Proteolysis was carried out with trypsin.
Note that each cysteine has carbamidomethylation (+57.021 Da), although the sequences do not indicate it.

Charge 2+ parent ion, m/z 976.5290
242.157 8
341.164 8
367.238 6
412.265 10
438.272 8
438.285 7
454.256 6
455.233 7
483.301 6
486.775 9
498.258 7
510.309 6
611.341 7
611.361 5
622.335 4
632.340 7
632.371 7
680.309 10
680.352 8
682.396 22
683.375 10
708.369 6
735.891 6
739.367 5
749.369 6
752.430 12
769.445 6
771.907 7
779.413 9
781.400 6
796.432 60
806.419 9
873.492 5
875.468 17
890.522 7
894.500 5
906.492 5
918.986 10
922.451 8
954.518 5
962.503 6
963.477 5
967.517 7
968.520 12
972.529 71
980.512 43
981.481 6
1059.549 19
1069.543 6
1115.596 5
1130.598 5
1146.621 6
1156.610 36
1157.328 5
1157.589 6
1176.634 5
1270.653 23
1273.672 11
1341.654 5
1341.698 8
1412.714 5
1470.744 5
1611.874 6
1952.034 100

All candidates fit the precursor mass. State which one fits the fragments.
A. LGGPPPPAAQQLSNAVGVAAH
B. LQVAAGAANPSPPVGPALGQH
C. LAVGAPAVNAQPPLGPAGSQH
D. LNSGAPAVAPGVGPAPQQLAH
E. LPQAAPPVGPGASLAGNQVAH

Choice B, LQVAAGAANPSPPVGPALGQH. Matched ions (b and y): 0 for A, 17 for B, 1 for C, 0 for D and 1 for E.

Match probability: 99%
What each peak is:
483.301	b5
486.775	y10(2+)
611.361	b7
622.335	y6
682.396	b8
779.413	b9-NH3
796.432	b9
806.419	y18(2+)
875.468	y9
962.503	b11-H2O
963.477	b11-NH3
967.517	p-H2O(2+)
972.529	y10
980.512	b11
1059.549	y11
1156.610	y12
1157.589	b13-NH3
1270.653	y13
1273.672	b14
1341.698	y14
1412.714	y15
1611.874	b18
1952.034	p